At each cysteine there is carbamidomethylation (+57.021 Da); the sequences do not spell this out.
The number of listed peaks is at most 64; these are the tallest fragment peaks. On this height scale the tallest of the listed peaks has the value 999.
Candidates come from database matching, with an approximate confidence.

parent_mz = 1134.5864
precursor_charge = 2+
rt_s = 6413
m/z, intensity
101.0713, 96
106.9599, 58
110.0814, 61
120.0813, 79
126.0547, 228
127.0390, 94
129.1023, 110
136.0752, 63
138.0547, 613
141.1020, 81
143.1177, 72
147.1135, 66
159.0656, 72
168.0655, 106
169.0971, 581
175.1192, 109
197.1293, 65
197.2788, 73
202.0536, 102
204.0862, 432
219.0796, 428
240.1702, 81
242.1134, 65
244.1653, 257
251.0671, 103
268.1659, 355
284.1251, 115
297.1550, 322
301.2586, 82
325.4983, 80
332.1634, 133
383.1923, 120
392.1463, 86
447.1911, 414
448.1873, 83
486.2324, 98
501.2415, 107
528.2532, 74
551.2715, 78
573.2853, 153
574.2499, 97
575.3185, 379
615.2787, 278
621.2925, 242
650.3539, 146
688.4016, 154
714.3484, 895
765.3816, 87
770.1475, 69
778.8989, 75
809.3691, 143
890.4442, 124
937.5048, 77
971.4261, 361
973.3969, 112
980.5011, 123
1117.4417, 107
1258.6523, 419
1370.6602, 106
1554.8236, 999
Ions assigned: y1 +K = 147.11 | y2 +P = 244.17 | y5 +PAY = 575.32 | y6 +L = 688.40 | y15 = 1554.82 | b2 +AM[+15.9949] = 219.08 | b3 +L = 332.16 | b4 +D = 447.19 | b6 +PA = 615.28 | b7 +V = 714.35 | y1-H2O = 129.10 | b3-CH4SO = 268.17 | b4-CH4SO = 383.19 | b7-CH4SO = 650.35 | int PA-CO = 141.10 | int PA = 169.10 | int VP = 197.13 | int DPA = 284.13 | int PAQ = 297.16 | imm Q = 101.07 | imm Y = 136.08
Leading candidate: AM[+15.9949]LDPAVPAQPASLSDLPAYPK (confidence 99%)
Modifications: oxidation on M2
Calculated monoisotopic mass: 2267.1508 Da
Precursor error: +3.3 ppm
Share of listed intensity explained: 53%
Bonds covered: 9 of 21
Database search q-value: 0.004
From protein: Major facilitator superfamily (MFS) profile domain-containing protein (D9Q98_010004, A0A9D4TFT6)
Location: 68-89
Organism: Chlorella vulgaris
Neutral mass: 2267.158 Da

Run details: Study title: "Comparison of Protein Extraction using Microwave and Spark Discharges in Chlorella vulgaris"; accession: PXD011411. organism=Chlorella vulgaris. Recorded for this sample: material: whole cells; treatment: spark discharge; extract: pellet; time: directly processed. The protease here was trypsin. Tandem mass spectra were obtained on Q Exactive by means of HCD fragmentation.